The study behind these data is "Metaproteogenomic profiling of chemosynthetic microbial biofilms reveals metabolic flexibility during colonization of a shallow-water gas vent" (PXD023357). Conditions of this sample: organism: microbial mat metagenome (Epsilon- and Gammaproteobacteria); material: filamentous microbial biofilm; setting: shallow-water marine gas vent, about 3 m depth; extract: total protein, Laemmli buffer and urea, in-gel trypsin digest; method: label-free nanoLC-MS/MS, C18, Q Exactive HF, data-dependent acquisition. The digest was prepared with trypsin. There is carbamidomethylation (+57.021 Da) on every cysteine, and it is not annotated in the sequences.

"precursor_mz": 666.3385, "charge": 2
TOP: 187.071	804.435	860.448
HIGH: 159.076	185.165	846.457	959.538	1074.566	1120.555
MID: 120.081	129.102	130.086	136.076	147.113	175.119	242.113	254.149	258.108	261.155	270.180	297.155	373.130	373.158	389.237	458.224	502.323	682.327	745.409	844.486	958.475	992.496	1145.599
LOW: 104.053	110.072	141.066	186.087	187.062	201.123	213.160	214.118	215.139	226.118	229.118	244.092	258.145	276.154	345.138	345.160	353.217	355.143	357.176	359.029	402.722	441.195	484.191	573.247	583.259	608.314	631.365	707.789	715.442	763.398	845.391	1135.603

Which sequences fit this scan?
1. DAADLTNELLEK 99%

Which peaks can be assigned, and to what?
b2: 187.071
a2: 159.076
y7: 846.457
y8: 959.538
y9: 1074.566
y1-H2O: 129.102
y6: 745.409
y1: 147.113
b3: 258.108
b4: 373.130
y4: 502.323
int. LTNE: 458.224
y10: 1145.599
y3: 389.237
y1-NH3: 130.086
a4: 345.138
int. NEL: 357.176
y5: 631.365
y2: 276.154
y2-H2O: 258.145
Further peaks fit a co-eluting peptide: VIGAGMPVGAFGTR (2+), giving y1 175.119, b2 213.160, b3 270.180, y6 608.314, y8 804.435, y10 992.496, y12 1120.555